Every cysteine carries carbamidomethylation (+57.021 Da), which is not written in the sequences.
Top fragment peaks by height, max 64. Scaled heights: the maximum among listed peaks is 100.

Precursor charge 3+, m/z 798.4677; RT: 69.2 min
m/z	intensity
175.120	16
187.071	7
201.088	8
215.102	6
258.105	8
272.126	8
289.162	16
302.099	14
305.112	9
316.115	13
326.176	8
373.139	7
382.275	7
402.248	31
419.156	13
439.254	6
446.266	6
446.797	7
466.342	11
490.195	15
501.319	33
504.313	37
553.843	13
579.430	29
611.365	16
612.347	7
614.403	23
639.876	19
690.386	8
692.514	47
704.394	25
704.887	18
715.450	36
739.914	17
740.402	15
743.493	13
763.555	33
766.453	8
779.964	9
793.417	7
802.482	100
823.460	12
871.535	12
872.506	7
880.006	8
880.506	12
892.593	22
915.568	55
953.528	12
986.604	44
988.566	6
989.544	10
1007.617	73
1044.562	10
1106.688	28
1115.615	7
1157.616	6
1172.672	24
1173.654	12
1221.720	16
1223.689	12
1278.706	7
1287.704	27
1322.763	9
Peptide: K[Dimethyl]PLVIIAEDVDGEALSTLVLNR - 0.80
Interpreted peaks: 175.120 = y1 | 187.071 = internal-GE | 201.088 = internal-AE | 215.102 = internal-DV | 272.126 = internal-VDG | 289.162 = y2 | 302.099 = internal-DGE | 316.115 = internal-AED | 373.139 = internal-DGEA | 382.275 = b7 2+ | 402.248 = y3 | 446.797 = b8 2+ | 466.342 = b4 | 501.319 = y4 | 504.313 = b9 2+ | 553.843 = b10 2+ | 579.430 = b5 | 611.365 = b11 2+ | 614.403 = y5 | 639.876 = b12 2+ | 692.514 = b6 | 704.394 = b13 2+ | 715.450 = y6 | 739.914 = b14 2+ | 763.555 = b7 | 802.482 = y7 | 892.593 = b8 | 915.568 = y8 | 986.604 = y9 | 1007.617 = b9 | 1106.688 = b10 | 1172.672 = y11 | 1221.720 = b11 | 1287.704 = y12

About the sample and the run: Taxonomy: Homo sapiens. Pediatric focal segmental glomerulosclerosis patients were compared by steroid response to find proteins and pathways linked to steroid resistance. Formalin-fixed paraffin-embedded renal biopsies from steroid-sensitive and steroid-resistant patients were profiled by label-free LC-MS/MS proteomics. The sample: material: kidney biopsy, formalin-fixed paraffin-embedded; clinical group: focal segmental glomerulosclerosis (children). Proteins were digested with trypsin. Measured on Q Exactive HF (HCD).